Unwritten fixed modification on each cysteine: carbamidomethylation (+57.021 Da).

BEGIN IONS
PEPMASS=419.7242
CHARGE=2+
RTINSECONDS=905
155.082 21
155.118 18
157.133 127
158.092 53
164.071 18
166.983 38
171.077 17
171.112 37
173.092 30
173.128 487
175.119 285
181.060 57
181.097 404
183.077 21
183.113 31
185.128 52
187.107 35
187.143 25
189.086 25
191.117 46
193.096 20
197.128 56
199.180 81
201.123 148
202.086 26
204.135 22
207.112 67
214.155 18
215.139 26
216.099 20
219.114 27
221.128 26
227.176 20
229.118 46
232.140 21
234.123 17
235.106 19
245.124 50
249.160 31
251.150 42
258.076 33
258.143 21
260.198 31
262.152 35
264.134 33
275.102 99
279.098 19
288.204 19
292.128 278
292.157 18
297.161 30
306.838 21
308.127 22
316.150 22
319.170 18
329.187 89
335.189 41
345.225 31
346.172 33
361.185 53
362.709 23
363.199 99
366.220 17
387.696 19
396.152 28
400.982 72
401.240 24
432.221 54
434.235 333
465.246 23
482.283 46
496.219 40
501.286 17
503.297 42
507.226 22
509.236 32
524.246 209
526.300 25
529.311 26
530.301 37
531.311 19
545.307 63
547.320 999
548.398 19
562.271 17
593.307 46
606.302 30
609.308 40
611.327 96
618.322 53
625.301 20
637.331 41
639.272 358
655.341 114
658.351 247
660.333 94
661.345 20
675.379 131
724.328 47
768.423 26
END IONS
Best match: YQLATSR (confidence 0.99)
Mods: none
Molecular formula: C36H59N11O12
Calculated monoisotopic mass: 837.4345 Da
Matched intensity: 39%
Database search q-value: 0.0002
Neutral mass: 837.434 Da
Residues the ladder does not order: none
Explained peaks: {"y5": 547.320, "y4": 434.235, "y1": 175.119, "b2": 292.128, "y6-NH3": 658.351, "y6": 675.379, "y3": 363.199, "b2-NH3": 275.102, "y6-H2O^2": 329.187, "y1-NH3": 158.092, "y2-NH3": 245.124, "y2": 262.152, "y3-NH3": 346.172, "a2": 264.134, "y5-H2O": 529.311}
Probable co-eluting peptide: SLDYGER [z=2] - b2 201.123, b3 316.150, y3 361.185, y4 524.246, y5 639.272

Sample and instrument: The specimen is from Nicotiana benthamiana. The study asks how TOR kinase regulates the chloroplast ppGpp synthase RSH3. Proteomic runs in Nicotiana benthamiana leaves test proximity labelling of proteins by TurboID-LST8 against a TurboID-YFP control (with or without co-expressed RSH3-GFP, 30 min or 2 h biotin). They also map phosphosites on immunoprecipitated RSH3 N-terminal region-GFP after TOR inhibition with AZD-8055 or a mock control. Experimental condition: material: leaf; treatment: biotin labelling; time: 30 min; extract: streptavidin enrichment of biotinylated proteins. Cleaved with trypsin. Mass spectrometer: Q Exactive. Fragmentation method: HCD.